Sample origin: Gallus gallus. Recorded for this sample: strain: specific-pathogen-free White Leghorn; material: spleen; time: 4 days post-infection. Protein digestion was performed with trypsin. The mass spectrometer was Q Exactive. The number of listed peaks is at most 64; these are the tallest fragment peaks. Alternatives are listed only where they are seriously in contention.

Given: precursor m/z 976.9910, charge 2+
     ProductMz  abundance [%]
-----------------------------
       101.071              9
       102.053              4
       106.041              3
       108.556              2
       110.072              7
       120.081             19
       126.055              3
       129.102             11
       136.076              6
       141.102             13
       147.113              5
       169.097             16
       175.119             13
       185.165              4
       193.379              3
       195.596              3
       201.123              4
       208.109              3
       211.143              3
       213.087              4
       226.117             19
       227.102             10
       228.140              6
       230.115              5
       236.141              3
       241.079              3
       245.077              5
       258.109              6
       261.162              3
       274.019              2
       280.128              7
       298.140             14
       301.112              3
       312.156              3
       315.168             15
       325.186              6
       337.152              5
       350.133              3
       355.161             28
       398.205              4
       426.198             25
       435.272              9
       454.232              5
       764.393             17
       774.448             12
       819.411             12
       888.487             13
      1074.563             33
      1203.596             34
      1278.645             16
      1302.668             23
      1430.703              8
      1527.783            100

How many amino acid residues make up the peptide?
The peptide is 17 residues long.

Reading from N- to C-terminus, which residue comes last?
R (arginine).

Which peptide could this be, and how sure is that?
APEQPQVEGENPLEFLR - secure

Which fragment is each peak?
175.119: y1, 435.272: y3, 774.448: y6, 888.487: y7, 1074.563: y9, 1203.596: y10, 1302.668: y11, 1527.783: y13, 764.393: y13^2, 169.097: b2, 298.140: b3, 426.198: b4, 819.411: y14-18^2, 280.128: b3-18, 141.102: a2, 398.205: a4, 211.143: int PL, 226.117: int QP, 227.102: int PE, 230.115: int EQ-28, 258.109: int EQ, 301.112: int GEN, 325.186: int PQV, 337.152: int PEQ-18, 355.161: int PEQ, 454.232: int PQVE, 101.071: imm Q, 120.081: imm F

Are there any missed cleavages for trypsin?
There are none.

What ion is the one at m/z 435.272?
m/z 435.272 is assigned as y3, that is, the last 3 residues (FLR), charge 1+.